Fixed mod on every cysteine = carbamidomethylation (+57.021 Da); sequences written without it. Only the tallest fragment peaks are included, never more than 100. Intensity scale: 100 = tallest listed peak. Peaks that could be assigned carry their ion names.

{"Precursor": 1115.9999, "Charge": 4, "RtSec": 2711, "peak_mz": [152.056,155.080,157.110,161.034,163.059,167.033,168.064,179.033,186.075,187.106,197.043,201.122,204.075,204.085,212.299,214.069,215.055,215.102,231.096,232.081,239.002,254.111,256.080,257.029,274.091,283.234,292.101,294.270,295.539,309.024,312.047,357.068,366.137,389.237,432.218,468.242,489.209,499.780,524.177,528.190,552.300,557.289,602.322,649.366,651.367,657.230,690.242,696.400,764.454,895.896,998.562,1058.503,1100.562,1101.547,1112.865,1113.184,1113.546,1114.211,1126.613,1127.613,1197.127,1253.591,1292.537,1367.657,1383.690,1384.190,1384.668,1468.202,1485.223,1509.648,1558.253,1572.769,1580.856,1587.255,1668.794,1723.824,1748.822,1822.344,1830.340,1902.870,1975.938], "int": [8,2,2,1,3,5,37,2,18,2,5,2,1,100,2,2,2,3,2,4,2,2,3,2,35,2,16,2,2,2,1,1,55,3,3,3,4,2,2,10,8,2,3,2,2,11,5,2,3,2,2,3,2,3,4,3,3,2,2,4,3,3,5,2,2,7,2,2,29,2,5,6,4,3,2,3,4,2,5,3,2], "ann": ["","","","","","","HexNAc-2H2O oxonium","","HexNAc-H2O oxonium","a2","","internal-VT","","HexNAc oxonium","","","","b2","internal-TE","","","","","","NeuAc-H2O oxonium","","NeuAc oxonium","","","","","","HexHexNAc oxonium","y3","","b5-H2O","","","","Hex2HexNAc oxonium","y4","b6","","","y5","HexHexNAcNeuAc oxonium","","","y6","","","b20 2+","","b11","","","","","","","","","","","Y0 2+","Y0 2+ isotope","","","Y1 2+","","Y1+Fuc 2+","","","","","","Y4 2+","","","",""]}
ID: DVVTAAGDMLKDN(+1694.60)ATEEEILVYLEK
Est. probability: 90%
Other candidates: none
Modified residues: an N-glycan of composition HexNAc3Hex4Fuc1NeuAc1 on N13 | Formula: C185H302N32O91S | Calculated mass: 4459.9708 Da | Error: -0.1 ppm | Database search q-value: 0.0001 | Precursor neutral mass: 4459.970 Da

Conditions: The digest was prepared with trypsin. Fragmentation used: HCD.